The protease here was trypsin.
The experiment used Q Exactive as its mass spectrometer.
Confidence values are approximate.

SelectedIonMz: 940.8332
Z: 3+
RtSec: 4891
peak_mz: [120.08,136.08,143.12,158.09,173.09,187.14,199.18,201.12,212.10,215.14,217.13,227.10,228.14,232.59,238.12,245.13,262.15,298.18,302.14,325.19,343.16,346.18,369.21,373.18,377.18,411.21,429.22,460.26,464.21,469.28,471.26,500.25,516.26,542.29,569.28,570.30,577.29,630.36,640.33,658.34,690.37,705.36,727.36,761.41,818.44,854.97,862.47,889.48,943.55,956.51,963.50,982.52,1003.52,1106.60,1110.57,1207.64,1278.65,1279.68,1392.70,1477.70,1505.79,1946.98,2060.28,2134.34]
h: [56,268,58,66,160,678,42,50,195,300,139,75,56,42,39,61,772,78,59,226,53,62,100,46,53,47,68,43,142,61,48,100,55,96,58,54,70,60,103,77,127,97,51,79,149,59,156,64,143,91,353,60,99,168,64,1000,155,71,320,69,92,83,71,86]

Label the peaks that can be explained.
immonium F	120.08
immonium Y	136.08
y1-NH3	158.09
internal TA	173.09
a2	187.14
internal LS	201.12
internal PN	212.10
b2	215.14
internal NL	228.14
y2-NH3	245.13
y2	262.15
b3-H2O	298.18
internal PNL	325.19
internal AEAA	343.16
internal PFT	346.18
b4-H2O	369.21
y3	377.18
y4	464.21
b5	516.26
b6-H2O	569.28
y5	577.29
b7-H2O	640.33
b7	658.34
y6	690.37
y7	761.41
y8	862.47
y9	963.50
b10	982.52
y10	1110.57
y11	1207.64
y12	1278.65
y13	1392.70
y14	1505.79

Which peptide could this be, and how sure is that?
TITAEAAPNLYGLLNAPFTTALLSDSR
Posterior probability: 99%

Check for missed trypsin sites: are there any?
No site was missed.